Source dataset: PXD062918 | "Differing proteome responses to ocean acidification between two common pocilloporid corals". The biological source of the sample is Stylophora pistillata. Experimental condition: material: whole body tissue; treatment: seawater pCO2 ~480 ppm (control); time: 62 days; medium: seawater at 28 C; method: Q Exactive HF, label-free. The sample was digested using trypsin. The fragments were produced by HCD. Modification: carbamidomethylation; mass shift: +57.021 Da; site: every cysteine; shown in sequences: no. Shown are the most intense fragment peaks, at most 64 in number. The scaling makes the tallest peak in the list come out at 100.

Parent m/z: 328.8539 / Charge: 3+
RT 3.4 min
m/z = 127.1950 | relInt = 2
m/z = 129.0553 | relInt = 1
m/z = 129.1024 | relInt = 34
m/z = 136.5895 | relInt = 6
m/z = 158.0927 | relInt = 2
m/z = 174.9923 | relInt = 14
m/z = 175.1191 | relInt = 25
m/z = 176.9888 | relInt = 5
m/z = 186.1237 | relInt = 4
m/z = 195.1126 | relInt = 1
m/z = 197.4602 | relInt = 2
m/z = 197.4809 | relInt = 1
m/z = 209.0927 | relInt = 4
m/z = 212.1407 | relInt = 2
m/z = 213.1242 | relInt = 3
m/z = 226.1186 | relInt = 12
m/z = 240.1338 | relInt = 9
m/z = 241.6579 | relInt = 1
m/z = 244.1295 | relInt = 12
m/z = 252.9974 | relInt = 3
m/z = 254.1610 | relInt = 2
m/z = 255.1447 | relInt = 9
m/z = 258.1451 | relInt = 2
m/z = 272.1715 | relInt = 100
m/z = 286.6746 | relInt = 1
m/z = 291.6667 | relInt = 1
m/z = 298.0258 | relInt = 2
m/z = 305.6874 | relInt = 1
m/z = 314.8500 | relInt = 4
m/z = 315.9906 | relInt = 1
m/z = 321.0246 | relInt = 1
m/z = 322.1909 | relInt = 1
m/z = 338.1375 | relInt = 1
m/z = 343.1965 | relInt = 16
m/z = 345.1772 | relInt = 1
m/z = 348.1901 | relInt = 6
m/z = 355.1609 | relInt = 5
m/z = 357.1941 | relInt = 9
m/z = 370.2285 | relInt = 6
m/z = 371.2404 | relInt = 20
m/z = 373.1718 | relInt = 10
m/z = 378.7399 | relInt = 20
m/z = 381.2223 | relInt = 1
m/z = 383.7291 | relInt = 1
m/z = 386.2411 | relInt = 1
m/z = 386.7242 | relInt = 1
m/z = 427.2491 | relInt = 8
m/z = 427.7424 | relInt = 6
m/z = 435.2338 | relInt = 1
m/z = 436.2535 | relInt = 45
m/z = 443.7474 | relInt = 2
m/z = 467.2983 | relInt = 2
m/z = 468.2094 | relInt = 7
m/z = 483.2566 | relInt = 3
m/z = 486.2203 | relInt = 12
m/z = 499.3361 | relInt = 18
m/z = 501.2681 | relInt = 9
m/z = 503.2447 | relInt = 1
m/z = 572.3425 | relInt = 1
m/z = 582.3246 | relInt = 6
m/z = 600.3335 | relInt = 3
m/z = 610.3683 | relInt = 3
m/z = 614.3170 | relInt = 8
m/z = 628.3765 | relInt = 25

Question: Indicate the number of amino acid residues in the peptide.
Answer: The peptide is 8 residues long.

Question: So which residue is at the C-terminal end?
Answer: Residue: arginine (R).

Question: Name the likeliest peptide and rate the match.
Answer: (+42.01)-ADKEKVPR [very strong, 99%]

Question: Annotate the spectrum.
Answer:
y1 175.12
y2 272.17
y2^2 136.59
y3 371.24
y3^2 186.12
y4 499.34
y5 628.38
y6^2 378.74
y7^2 436.25
b4 486.22
b5 614.32
b6^2 357.19
y1-NH3 158.09
y2-H2O 254.16
y2-NH3 255.14
y4-NH3^2 241.66
y5-H2O 610.37
y5-H2O^2 305.69
y6-NH3^2 370.23
y7-H2O^2 427.25
y7-NH3^2 427.74
b4-H2O 468.21
b6-H2O^2 348.19
int. KE-H2O 240.13
int. DK 244.13
int. KE 258.15
int. DKE-H2O 355.16
int. DKE 373.17
int. KEK 386.24
int. DKEK 501.27

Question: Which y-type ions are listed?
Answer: y1, y2, y3, y4, y5, y6 and y7.